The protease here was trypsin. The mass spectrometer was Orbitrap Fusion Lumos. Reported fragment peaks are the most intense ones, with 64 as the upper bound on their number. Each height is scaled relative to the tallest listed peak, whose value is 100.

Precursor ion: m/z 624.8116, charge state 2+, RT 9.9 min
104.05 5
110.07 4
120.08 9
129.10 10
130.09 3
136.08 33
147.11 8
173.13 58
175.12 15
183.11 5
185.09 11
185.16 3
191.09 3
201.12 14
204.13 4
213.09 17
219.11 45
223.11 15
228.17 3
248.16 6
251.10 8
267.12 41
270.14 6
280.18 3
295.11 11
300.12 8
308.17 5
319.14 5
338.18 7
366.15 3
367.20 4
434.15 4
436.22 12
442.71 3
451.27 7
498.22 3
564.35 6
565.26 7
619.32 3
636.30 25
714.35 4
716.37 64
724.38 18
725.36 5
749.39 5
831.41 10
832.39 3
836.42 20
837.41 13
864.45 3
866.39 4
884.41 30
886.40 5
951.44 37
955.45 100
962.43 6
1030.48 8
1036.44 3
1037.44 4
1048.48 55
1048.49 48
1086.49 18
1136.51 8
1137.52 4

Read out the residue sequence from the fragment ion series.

Neutral precursor mass: 1247.609 Da, from m/z 624.8116 at charge 2+.

From the C-terminus, the y series, with water plus one proton (19.018) as its origin:
y1 147.11: +128.09 = K
y2 248.16: +101.05 = T
y4 436.22: +188.06 = possibly G + M, or S + T (order not shown)
y5 565.26: +129.04 = E
y6 636.30: +71.04 = A
y7 749.39: +113.09 = L/I
y8 836.42: +87.03 = S
y9 951.44: +115.02 = D
y10 1048.49: +97.05 = P
From the end of the y ladder to the whole peptide (MH+): 200.13 = possibly L/I + S, or T + V (order not shown)

Partial sequence: <200.13>PDSLAE<188.06>TK. Leu and Ile weigh the same, so both are written L.

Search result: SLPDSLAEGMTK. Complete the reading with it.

SL accounts for the 200.13 gap (calc. 200.116).
GM accounts for the 188.06 gap (calc. 188.062).
Peptide mass: 1247.607 Da (calculated).

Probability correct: 99%
Assignments:
m/z 173.13: a2
m/z 1048.49: y10
m/z 951.44: y9
m/z 636.30: y6
m/z 836.42: y8
m/z 201.12: b2
m/z 436.22: y4
m/z 129.10: y1-H2O
m/z 300.12: int. PDS
m/z 147.11: y1
m/z 1030.48: y10-H2O
m/z 565.26: y5
m/z 248.16: y2
m/z 104.05: Imm-M
m/z 749.39: y7
m/z 183.11: b2-H2O
m/z 130.09: y1-NH3